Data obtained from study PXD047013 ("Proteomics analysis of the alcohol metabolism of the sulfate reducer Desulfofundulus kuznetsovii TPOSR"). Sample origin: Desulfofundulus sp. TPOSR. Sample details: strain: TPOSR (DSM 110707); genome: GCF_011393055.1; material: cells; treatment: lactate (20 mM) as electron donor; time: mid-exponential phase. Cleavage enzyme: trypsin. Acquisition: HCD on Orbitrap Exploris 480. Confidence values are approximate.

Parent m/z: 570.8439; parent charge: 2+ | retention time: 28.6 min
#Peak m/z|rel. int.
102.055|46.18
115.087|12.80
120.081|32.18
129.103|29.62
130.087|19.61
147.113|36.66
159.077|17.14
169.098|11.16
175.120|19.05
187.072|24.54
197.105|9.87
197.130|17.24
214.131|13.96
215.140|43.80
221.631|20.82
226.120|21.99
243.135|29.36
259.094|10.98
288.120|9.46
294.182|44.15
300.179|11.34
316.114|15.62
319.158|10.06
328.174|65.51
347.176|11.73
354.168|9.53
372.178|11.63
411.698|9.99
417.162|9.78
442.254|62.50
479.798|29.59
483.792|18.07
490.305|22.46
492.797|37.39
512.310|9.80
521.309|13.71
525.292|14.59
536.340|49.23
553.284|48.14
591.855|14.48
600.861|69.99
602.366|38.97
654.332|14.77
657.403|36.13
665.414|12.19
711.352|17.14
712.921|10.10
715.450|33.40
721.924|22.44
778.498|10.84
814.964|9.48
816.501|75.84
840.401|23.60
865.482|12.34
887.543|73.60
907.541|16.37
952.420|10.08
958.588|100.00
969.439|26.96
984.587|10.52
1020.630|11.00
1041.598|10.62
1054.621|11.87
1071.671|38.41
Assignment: VGPATLSQVLR
How sure: very strong, 99%
Mods: none
Calculated mass: 1139.6663 Da
Error: +6.1 ppm
Annotation: 129.103 (a2+); 175.120 (y1+); 226.120 (internal-GPA); 483.792 (y9-H2O++); 492.797 (y9++); 512.310 (y10-H2O++); 521.309 (y10++); 602.366 (y5+); 715.450 (y6+); 816.501 (y7+); 887.543 (y8+); 984.587 (y9+); 1041.598 (y10+)
Further peaks fit a co-eluting peptide: GRNPQTGEEIEIAAARVPVFK (4+), giving 147.113 (y1+); 214.131 (b2+); 294.182 (y2+); 328.174 (b3+); 490.305 (y4+); 553.284 (b5+); 654.332 (b6+); 840.401 (b8+); 958.588 (y9+); 969.439 (b9+); 1071.671 (y10+)